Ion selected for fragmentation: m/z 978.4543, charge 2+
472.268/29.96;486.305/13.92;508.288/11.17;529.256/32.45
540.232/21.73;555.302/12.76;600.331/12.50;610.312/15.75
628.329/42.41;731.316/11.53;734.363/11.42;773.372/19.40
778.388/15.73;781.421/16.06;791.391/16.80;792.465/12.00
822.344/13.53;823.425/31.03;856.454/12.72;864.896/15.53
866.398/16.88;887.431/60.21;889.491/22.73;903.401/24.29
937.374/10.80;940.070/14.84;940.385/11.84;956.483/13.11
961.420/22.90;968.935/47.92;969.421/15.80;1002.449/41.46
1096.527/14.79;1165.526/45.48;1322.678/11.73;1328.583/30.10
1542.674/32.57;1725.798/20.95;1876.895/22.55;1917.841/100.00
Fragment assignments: 472.268 (y_4), 529.256 (b_5), 600.331 (a_6), 610.312 (b_6-H2O), 628.329 (b_6), 773.372 (b_7-H2O), 791.391 (b_7), 823.425 (y_8-CH4SO), 864.896 (y_15^2), 887.431 (y_8), 1002.449 (y_9), 1165.526 (y_10), 1328.583 (y_11), 1542.674 (y_13)
Hits: {"NLSVDVYYDPM(+15.99)GNPLDK": "near certain, 99%"}
PTMs: oxidation on M11; Theoretical neutral mass: 1954.8982 Da; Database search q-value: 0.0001; Organism: Homo sapiens; Observed mass: 1954.894 Da; Residues the ladder does not order: N1-L2, S3-V4, P10-N13, P14-K17

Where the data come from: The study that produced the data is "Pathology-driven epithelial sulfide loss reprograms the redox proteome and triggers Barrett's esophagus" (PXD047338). Origin (species): Homo sapiens. Sample details: material: esophageal biopsy. Proteins were digested with trypsin. Acquired on timsTOF Pro 2.